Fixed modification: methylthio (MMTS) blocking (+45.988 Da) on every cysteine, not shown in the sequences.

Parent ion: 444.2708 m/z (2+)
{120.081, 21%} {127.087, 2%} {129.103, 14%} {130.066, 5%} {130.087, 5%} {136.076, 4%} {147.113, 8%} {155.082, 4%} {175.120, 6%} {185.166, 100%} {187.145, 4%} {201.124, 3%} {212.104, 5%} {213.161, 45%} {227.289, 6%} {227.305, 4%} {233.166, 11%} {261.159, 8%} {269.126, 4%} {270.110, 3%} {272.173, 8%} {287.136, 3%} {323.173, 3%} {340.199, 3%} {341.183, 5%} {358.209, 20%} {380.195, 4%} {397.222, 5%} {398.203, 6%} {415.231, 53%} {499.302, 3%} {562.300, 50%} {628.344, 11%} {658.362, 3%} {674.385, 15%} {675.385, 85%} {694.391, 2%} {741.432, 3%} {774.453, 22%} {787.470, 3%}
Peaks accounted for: 120.081 -> imm F | 127.087 -> int(GP-CO) | 129.103 -> y1-H2O | 130.087 -> y1-NH3 | 147.113 -> y1 | 155.082 -> int(GP) | 185.166 -> a2 | 212.104 -> int(PN) | 213.161 -> b2 | 261.159 -> y2 | 269.126 -> int(GPN) | 340.199 -> y3-H2O | 341.183 -> y3-NH3 | 358.209 -> y3 | 397.222 -> y4-H2O | 398.203 -> y4-NH3 | 415.231 -> y4 | 562.300 -> y5 | 658.362 -> y6-NH3 | 675.385 -> y6 | 741.432 -> b7 | 774.453 -> y7
Peptide: IVIFGPNK
Reliability: 99%
Modified residues: none; Error: -0.7 ppm; Backbone bonds with an ion: 7 of 7; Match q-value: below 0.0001; Protein's organism: Arabidopsis thaliana

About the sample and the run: The sample was prepared from Arabidopsis thaliana. Conditions of this sample: strain: Col-0; material: seedlings, 7-day-old; extract: streptavidin pull-down of biotinylated proteins, on-bead trypsin digest. For digestion, trypsin was used. Instrument: Orbitrap Exploris 480, HCD.